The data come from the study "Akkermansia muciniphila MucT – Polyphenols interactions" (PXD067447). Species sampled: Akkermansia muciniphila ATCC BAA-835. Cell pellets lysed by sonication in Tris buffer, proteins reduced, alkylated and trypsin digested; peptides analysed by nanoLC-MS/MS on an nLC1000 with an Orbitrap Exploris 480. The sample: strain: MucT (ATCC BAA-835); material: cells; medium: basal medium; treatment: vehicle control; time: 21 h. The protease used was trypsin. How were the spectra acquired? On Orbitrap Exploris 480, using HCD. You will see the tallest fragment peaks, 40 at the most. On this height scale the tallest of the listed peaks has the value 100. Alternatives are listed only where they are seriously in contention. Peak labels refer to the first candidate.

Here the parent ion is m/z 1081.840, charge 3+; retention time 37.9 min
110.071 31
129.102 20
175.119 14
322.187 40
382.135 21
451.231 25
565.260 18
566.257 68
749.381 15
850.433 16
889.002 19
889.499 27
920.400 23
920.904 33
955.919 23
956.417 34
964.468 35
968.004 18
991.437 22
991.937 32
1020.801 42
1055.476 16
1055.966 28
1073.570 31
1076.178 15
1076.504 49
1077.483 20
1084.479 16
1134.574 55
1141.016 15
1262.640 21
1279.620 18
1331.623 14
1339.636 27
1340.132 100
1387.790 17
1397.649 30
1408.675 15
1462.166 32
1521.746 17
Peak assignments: {"110.07": "Imm-H", "175.12": "y1", "322.19": "b3", "382.14": "int. HED", "451.23": "b4", "565.26": "y4", "566.26": "b5", "749.38": "y6", "850.43": "y7", "920.40": "b18^2+", "920.90": "b18^2+ isotope", "955.92": "b19^2+", "956.42": "b19^2+ isotope", "964.47": "y8", "991.44": "b20^2+", "991.94": "b20^2+ isotope", "1055.48": "b21^2+", "1134.57": "y10", "1262.64": "y11", "1331.62": "b27-NH3^2+", "1339.64": "y26^2+", "1340.13": "b27^2+"}
Sequence: ALHEDPSNDRGSLSAACDAAQGLNTALMQMR
Conf.: 90%
Elemental formula: C130H215N43O48S3 | Calculated monoisotopic mass: 3242.4867 Da | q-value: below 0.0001 | Protein: Transcription antitermination protein NusB (nusB, B2UNF0) | Organism: Akkermansia muciniphila | Order not shown by the fragments: A1-H3, P6-D18, G22-L23, A26-L27, M28-M30